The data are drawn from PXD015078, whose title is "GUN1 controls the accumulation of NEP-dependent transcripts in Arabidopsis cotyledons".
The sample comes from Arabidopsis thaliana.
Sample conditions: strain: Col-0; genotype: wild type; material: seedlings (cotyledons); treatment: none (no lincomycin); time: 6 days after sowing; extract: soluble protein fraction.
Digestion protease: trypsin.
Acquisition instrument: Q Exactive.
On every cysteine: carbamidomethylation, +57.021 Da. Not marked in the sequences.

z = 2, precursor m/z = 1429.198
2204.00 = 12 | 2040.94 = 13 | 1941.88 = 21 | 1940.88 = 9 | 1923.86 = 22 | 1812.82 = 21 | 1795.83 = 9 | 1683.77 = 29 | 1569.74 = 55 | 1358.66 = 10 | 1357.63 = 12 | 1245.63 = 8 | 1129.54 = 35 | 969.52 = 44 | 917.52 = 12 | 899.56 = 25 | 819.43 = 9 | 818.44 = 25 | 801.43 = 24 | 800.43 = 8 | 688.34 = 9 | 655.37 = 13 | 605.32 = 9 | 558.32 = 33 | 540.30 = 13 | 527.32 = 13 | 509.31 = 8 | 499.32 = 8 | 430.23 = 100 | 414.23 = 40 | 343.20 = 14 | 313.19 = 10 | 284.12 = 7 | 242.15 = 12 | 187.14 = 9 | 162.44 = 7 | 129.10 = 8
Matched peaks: y4 at 430.23 | y5 +K at 558.32 | y7 +GW at 801.43 | y9 +PA at 969.52 | y10 +C at 1129.54 | y12 +EV at 1357.63 | y14 +PD at 1569.74 | y15 +N at 1683.77 | y16 +E at 1812.82 | y17 +Q at 1940.88 | b3 +TLQ at 343.20 | b4 +A at 414.23 | b5 +L at 527.32 | b6 +Q at 655.37 | b7 +Y at 818.44 | b8 +V at 917.52 | y1-H2O at 129.10 | y16-NH3 at 1795.83 | y17-NH3 at 1923.86 | b5-H2O at 509.31 | b7-H2O at 800.43 | a2 at 187.14 | a5 at 499.32 | internal-LQ at 242.15 | internal-PGE at 284.12 | internal-LQA at 313.19 | internal-PAGWK at 540.30 | y17 iso1 at 1941.88
Possible identities:
1) TLQALQYVQENPDEVCPAGWKPGEK [99%]
Calculated monoisotopic mass: 2856.3752 Da
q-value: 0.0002
Order taken from the database: T1-Q3, P12-D13, E14-V15, P17-A18, G19-W20, P22-K25